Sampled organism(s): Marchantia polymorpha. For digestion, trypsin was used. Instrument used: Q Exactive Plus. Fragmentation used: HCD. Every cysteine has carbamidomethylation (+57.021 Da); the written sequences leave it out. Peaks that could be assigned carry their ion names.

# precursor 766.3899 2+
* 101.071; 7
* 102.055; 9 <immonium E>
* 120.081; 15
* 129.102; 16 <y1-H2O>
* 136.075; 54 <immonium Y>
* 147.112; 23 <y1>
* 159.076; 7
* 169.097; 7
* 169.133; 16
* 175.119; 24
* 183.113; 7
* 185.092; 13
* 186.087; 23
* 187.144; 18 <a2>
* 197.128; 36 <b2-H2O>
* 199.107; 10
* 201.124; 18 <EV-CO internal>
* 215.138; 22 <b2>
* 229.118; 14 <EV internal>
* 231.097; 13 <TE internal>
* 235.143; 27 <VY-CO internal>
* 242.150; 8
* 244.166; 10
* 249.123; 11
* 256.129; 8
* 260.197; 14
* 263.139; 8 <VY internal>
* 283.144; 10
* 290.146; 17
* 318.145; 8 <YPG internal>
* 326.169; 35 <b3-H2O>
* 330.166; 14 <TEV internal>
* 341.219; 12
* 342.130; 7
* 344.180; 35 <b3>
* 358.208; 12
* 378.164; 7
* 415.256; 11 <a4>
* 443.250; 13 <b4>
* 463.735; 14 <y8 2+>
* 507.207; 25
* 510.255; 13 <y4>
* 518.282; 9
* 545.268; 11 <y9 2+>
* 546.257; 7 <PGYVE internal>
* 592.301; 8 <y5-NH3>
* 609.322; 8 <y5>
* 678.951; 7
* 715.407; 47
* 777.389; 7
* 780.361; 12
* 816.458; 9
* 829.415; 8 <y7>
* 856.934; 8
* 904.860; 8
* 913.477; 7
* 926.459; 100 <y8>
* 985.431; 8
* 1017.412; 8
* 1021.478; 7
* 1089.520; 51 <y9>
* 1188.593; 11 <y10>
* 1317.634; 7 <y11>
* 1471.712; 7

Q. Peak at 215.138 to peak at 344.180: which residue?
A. The gap comes to 129.042. The residue that fits is glutamate (E), residue mass 129.043.

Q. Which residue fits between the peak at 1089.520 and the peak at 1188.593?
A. A gap of 99.073 fits valine (V), residue mass 99.068.

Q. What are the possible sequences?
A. LTEVYPGYVEAYK, very strong

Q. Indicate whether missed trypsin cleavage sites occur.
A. No missed cleavages.

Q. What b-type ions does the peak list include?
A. b2, b3 and b4.